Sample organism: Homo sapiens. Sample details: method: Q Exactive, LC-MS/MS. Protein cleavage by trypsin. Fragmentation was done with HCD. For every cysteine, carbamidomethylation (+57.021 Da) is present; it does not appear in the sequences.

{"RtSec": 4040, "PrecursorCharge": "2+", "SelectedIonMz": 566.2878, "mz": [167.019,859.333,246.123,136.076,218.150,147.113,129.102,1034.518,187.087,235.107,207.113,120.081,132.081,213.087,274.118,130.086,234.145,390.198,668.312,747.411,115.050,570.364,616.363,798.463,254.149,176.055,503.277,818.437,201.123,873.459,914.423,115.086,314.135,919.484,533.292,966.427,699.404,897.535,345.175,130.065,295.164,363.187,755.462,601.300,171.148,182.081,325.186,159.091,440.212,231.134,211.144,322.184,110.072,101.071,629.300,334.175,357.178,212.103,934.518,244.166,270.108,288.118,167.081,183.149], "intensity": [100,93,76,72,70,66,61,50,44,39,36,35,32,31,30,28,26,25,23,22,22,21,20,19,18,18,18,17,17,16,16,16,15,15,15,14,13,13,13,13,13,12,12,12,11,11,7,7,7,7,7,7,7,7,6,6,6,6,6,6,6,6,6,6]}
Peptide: PN[+0.9840]TAMLLGDAK [confident]
Chemical formula: C48H82N12O17S | Calculated monoisotopic mass: 1130.5642 Da | Explained intensity: 34% | From protein: NAD(P) transhydrogenase, mitochondrial (NNT, Q13423) | Order not shown by the fragments: G8-D9
Labelled peaks:
218.150	y(2)
147.113	y(1)
129.102	y(1)-H2O
1034.518	y(10)
213.087	b(2)
130.086	y(1)-NH3
390.198	y(4)
747.411	y(7)
616.363	y(6)
503.277	y(5)
818.437	y(8)
201.123	y(2)-NH3
914.423	b(9)
314.135	b(3)
919.484	y(9)
601.300	a(6)
629.300	b(6)
357.178	internal LGDA
270.108	internal N[+0.9840]TA-H2O
288.118	internal N[+0.9840]TA